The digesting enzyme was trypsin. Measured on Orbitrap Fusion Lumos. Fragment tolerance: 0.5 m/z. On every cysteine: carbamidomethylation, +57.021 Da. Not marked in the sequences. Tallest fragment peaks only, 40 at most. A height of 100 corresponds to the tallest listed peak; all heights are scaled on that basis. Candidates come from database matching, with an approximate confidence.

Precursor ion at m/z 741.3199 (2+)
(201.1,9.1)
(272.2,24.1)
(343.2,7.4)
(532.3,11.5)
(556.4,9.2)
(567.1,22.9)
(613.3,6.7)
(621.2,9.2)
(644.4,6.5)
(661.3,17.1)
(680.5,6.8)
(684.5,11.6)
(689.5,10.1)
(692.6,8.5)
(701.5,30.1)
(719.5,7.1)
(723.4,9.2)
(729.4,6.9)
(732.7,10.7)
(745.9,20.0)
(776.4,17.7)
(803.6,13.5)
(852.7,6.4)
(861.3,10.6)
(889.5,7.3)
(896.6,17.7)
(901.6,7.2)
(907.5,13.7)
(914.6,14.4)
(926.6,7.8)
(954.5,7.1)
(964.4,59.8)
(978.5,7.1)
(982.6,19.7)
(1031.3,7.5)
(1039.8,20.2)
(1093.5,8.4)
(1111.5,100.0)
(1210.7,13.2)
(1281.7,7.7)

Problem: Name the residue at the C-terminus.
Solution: Arginine, symbol R.

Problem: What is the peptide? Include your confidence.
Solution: {"AEAVFGMDEGGNER": "high"}

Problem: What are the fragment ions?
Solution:
y5: 532.3
y6 +E: 661.3
y7 +D: 776.4
y8 +M: 907.5
y9 +G: 964.4
y10 +F: 1111.5
y10^2: 556.4
y11 +V: 1210.7
y12 +A: 1281.7
b2 +AE: 201.1
b3 +A: 272.2
y6-NH3: 644.4
y10-H2O: 1093.5
a4: 343.2